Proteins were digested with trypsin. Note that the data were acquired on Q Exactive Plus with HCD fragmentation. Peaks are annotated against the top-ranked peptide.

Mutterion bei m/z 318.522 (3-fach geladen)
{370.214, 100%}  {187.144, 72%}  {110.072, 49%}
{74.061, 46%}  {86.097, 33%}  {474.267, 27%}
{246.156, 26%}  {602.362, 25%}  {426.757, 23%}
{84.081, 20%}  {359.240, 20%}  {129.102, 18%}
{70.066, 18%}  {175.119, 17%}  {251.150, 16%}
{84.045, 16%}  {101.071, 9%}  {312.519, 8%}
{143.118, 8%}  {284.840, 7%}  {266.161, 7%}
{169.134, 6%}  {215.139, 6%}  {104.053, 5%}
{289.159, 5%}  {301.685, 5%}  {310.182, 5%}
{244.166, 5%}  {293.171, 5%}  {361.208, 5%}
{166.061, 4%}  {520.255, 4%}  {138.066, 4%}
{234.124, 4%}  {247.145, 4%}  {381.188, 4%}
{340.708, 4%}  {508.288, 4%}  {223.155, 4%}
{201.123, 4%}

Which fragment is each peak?
y1 +R at 175.119 | y2 +A at 246.156 | y3 +I at 359.240 | y4 +D at 474.267 | y5 +K at 602.362 | y5++ at 301.685 | y6++ +H at 370.214 | y6+++ at 247.145 | y7++ +L at 426.757 | y7+++ at 284.840 | b2 +TL at 215.139 | y5-NH3++ at 293.171 | y6-H2O++ at 361.208 | b5-H2O++ at 289.159 | a1 at 74.061 | a2 at 187.144 | parent-H2O+++ at 312.519 | int. LH-CO at 223.155 | int. LH at 251.150 | int. HK at 266.161 | int. HKD at 381.188 | imm. K-NH3 at 84.081 | imm. L/I at 86.097 | imm. H at 110.072

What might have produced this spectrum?
TLHKDIAR
Estimated confidence: confident